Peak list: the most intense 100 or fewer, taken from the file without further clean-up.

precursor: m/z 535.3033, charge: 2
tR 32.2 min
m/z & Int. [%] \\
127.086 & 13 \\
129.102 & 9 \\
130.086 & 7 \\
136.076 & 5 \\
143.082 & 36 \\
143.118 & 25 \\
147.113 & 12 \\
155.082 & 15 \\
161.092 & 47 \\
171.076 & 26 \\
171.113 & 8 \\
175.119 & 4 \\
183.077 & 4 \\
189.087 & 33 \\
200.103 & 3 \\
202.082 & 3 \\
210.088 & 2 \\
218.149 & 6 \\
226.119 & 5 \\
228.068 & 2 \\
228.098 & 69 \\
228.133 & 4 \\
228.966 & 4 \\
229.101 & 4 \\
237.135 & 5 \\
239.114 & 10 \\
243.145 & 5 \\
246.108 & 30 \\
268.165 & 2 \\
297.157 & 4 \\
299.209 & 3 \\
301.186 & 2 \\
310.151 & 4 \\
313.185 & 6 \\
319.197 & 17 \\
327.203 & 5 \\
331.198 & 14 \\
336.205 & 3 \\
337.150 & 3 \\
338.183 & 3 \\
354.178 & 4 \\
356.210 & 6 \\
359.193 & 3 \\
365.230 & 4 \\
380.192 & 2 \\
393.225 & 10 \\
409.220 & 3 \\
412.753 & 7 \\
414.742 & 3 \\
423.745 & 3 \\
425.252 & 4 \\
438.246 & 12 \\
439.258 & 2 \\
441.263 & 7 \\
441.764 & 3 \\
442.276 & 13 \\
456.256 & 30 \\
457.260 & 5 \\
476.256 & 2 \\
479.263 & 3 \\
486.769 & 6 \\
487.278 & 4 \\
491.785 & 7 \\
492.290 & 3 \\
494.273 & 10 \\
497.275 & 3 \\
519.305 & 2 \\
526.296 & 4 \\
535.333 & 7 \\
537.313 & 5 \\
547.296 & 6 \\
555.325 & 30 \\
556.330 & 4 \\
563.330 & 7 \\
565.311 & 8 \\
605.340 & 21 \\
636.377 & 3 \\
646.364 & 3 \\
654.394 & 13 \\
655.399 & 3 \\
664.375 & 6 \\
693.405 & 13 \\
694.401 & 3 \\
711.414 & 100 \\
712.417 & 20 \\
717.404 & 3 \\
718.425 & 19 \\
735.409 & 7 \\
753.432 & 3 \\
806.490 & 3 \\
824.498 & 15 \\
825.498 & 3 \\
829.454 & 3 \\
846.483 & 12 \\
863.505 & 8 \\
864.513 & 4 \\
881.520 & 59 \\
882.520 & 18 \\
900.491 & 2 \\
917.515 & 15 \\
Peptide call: STGLGVVHTAK, probability 99%
Chemical formula: C46H80N14O15
Error: -0.7 ppm
Matched intensity: 71%
Bonds covered: 10 of 10
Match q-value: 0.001
Measured neutral mass: 1068.592 Da
Cleavage: one end was not made by the enzyme
Residues whose order the peaks leave open: none
Peak assignments: y1-H2O = 129.10 | y1-NH3 = 130.09 | int GL-CO = 143.12 | y1 = 147.11 | a2 = 161.09 | b2-H2O = 171.08 | int GL = 171.11 | b2 = 189.09 | y2 = 218.15 | b3-H2O = 228.10 | int GLG = 228.13 | b3-H2O 13C = 229.10 | int VH = 237.14 | int HT = 239.11 | b3 = 246.11 | y3-H2O = 301.19 | int HTA = 310.15 | y3 = 319.20 | int GLGV = 327.20 | a4 = 331.20 | int VVH = 336.21 | int VHT = 338.18 | y7^2 = 356.21 | b4 = 359.19 | int GVVH = 393.23 | int VHTA = 409.22 | y8^2 = 412.75 | y4-H2O = 438.25 | y9^2 = 441.26 | y9^2 13C = 441.76 | y4 = 456.26 | y4 13C = 457.26 | y10^2 = 491.79 | y10^2 13C = 492.29 | b6-H2O = 497.28 | prec-H2O^2 = 526.30 | y5-H2O = 537.31 | y5 = 555.33 | y5 13C = 556.33 | y6-H2O = 636.38 | y6 = 654.39 | y6 13C = 655.40 | y7-H2O = 693.41 | y7 = 711.41 | y7 13C = 712.42 | y8-H2O = 806.49 | y8 = 824.50 | y8 13C = 825.50 | y9-H2O = 863.51 | y9-H2O 13C = 864.51 | y9 = 881.52 | y9 13C = 882.52

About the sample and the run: Sample conditions: organism: Metallosphaera javensis; material: whole cells; treatment: none (host monoculture). The protein sample was treated with trypsin for digestion. How were the spectra acquired? On Orbitrap Exploris 480, using HCD.